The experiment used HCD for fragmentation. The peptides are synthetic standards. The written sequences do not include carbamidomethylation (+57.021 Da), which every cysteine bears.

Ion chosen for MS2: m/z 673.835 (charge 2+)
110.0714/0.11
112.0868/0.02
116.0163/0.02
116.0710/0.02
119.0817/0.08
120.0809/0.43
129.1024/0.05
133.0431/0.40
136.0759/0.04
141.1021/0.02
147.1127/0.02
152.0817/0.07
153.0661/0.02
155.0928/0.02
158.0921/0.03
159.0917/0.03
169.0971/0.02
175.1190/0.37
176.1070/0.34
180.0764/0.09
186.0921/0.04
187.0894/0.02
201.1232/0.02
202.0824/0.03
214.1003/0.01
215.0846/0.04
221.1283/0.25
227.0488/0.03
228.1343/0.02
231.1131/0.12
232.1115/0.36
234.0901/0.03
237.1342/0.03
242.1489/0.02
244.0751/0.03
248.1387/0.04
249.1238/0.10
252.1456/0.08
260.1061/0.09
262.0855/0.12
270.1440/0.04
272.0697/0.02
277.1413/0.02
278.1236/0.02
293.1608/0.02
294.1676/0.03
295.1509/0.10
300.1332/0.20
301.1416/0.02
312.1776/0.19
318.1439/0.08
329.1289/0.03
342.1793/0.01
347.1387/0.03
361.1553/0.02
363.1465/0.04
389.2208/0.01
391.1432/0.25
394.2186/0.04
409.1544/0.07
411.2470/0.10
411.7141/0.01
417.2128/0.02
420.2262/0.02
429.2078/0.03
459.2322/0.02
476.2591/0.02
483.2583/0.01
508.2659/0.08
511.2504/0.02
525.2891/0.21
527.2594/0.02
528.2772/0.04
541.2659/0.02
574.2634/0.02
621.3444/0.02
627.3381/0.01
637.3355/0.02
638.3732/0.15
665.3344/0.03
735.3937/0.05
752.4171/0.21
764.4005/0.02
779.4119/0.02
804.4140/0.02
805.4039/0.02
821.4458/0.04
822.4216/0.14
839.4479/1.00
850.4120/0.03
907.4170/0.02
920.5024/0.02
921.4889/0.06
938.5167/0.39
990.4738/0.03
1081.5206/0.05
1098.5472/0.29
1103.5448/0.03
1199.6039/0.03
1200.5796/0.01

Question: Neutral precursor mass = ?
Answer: It is 1345.655 Da, since (m/z − 1.00728) × 2 gives that value.

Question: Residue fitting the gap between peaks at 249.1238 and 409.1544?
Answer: The separation is 160.0306, consistent with cysteine (C) with carbamidomethylation at residue mass 160.0306.

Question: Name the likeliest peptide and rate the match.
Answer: FTCVSNLNVHR (99%)

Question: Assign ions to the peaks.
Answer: 110.07 = immonium H; 112.09 = immonium R-NH3; 120.08 = immonium F; 133.04 = immonium C(cam); 158.09 = y1-NH3+; 175.12 = y1+; 202.08 = SN internal; 221.13 = a2+; 228.13 = NL internal; 231.11 = b2-H2O+; 232.11 = CV-CO internal; 234.09 = TC-CO internal; 237.13 = VH internal; 244.08 = TC-H2O internal; 249.12 = b2+; 260.11 = CV internal; 262.09 = TC internal; 294.17 = y2-H2O+; 295.15 = y2-NH3+; 312.18 = y2+; 329.13 = CVS-H2O internal; 342.18 = NLN internal; 347.14 = CVS internal; 361.16 = TCV internal; 391.14 = b3-H2O+; 394.22 = y3-NH3+; 409.15 = b3+; 411.25 = y3+; 411.71 = y7-NH3++; 420.23 = y7++; 429.21 = SNLN internal; 508.27 = y4-NH3+; 525.29 = y4+; 541.27 = y9-NH3++; 621.34 = y5-NH3+; 638.37 = y5+; 735.39 = y6-NH3+; 752.42 = y6+; 822.42 = y7-NH3+; 839.45 = y7+; 920.50 = y8-H2O+; 921.49 = y8-NH3+; 938.52 = y8+; 1081.52 = y9-NH3+; 1098.55 = y9+; 1199.60 = y10+

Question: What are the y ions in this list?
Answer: y1, y2, y3, y4, y5, y6, y7, y8, y9 and y10.

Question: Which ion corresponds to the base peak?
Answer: That peak, m/z 839.4479, is y7+: the last 7 residues (SNLNVHR), charge 1+.